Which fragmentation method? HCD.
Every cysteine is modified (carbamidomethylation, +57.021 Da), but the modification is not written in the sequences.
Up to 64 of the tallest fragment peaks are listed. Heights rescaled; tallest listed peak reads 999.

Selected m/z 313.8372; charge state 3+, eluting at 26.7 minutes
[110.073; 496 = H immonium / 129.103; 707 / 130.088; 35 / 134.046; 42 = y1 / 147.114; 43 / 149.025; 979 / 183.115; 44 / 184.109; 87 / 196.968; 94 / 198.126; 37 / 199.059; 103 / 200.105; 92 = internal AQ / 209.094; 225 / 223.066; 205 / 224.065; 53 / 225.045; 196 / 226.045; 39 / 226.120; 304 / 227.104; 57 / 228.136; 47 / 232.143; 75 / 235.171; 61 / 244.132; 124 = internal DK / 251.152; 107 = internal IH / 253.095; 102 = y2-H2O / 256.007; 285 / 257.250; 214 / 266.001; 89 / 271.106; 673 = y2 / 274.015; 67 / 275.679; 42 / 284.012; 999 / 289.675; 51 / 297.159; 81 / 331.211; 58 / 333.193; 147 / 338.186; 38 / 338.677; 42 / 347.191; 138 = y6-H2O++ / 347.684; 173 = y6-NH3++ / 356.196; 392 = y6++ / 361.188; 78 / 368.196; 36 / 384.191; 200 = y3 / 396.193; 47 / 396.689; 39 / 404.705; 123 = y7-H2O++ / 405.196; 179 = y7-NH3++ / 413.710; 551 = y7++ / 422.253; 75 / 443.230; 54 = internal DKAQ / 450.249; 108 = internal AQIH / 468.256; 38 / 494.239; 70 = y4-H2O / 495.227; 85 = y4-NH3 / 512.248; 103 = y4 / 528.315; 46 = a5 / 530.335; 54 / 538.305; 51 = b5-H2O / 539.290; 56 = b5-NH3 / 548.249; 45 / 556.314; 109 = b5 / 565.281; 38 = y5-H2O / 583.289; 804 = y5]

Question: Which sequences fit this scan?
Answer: LDKAQIHD (confidence 99%)

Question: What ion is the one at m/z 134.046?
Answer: The ion observed at m/z 134.046 is y1. It represents the last residue (D), charge 1+.

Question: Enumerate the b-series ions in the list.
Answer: b5.